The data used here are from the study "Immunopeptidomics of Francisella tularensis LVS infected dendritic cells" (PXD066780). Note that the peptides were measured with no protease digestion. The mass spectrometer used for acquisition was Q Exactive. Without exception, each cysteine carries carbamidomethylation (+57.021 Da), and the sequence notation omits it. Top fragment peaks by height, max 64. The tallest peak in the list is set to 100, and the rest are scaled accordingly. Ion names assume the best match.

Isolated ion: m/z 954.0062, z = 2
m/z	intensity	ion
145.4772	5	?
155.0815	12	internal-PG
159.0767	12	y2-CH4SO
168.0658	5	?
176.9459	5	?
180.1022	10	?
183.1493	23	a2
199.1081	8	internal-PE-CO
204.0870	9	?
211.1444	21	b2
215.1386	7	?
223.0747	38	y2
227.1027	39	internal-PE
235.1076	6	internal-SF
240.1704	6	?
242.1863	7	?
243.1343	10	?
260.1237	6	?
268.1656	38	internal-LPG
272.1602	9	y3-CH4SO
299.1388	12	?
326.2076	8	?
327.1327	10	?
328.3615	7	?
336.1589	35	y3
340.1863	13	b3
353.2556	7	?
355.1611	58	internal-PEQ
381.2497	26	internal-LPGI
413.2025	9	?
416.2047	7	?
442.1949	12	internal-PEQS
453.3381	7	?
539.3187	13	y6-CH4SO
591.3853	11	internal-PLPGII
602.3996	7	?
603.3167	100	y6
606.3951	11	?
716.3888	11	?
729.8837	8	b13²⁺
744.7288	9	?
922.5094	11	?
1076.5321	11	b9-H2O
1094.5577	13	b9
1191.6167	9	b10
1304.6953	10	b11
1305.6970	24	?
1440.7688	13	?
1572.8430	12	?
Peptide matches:
1. IPEQSFYTKPLPGIIM[Oxidation]G, 99%
Modifications: oxidation on M16 | Formula: C89H139N19O25S | Calculated monoisotopic mass: 1905.9910 Da | Intensity explained: 69% | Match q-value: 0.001 | Protein match: Transmembrane 9 superfamily member 2 (Tm9sf2, P58021) | Residues: 510-526 | Residues whose order the peaks leave open: I1-P2, Q4-K9, P12-G13, M16-G17